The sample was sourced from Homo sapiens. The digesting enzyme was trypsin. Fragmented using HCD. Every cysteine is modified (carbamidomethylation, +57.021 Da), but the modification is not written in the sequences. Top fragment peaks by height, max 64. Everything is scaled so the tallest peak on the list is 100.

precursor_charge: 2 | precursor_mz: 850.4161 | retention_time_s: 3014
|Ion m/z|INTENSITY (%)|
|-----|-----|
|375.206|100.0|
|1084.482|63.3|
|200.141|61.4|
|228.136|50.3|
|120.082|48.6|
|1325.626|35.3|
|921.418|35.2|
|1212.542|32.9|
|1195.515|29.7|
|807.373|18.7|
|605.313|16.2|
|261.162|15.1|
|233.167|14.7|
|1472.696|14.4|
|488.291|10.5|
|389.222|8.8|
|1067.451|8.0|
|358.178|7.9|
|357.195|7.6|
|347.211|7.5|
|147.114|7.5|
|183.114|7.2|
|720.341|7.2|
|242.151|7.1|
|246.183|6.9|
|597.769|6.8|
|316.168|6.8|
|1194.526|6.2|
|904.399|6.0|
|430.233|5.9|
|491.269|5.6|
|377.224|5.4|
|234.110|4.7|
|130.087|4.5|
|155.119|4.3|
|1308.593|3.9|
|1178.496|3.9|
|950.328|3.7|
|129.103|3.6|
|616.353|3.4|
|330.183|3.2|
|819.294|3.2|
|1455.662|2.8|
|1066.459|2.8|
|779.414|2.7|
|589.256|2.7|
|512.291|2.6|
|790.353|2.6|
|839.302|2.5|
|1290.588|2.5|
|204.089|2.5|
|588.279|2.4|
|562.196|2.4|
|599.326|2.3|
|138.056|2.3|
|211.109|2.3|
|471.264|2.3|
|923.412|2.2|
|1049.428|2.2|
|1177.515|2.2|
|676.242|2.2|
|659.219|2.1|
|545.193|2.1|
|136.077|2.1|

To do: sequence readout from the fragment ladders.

With m/z 850.4161 and charge 2+, the precursor has a neutral mass of 1698.818 Da.

Starting from water plus a proton (19.018), the y series reads from the C-terminus:
y1 147.114: +128.096 = K
y2 246.183: +99.069 = V
y3 377.224: +131.041 = M
y4 491.269: +114.045 = N
y5 605.313: +114.044 = N
y6 720.341: +115.028 = D
y7 807.373: +87.032 = S
y8 921.418: +114.045 = N
y9 1084.482: +163.064 = Y
y10 1212.542: +128.060 = Q
y11 1325.626: +113.084 = L/I
y12 1472.696: +147.070 = F
From the final y ion to the whole peptide (MH+): 227.13 = tentatively A + R, or L/I + N, or Q + V, order unknown

b series, read from the N-terminus, starting from a proton (1.007):
b2 228.136: +227.129 = tentatively A + R, or L/I + N, or Q + V, order unknown
b3 375.206: +147.070 = F
b4 488.291: +113.085 = L/I
b5 616.353: +128.062 = Q
b6 779.414: +163.061 = Y

What the steps support is [227.129 Da]FLQYNSDNNMVK; they leave the rest open. L = Leu or Ile.

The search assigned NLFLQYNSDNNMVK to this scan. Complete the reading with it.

227.129 Da is NL, whose residues add up to 227.127.
Total: 1698.804 Da calculated, 1698.818 Da from the precursor.

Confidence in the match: confident
Peak identities: y1 (147.114), y2 (246.183), y3 (377.224), y4 (491.269), y5 (605.313), y6 (720.341), y7 (807.373), y8 (921.418), y9 (1084.482), y10 (1212.542), y11 (1325.626), y12 (1472.696), b2 (228.136), b3 (375.206), b4 (488.291), b5 (616.353), b6 (779.414), y1-18 (129.103), y1-17 (130.087), y7-17 (790.353), y9-17 (1067.451), y10-18 (1194.526), y10-17 (1195.515), y10-18^2 (597.769), y11-17 (1308.593), y12-17 (1455.662), b2-17 (211.109), b3-18 (357.195), b3-17 (358.178), b4-17 (471.264), b5-17 (599.326), a2 (200.141), a3 (347.211), int(LF-28) (233.167), int(LQ) (242.151), int(LF) (261.162), int(FLQ) (389.222), F immonium (120.082), Y immonium (136.077)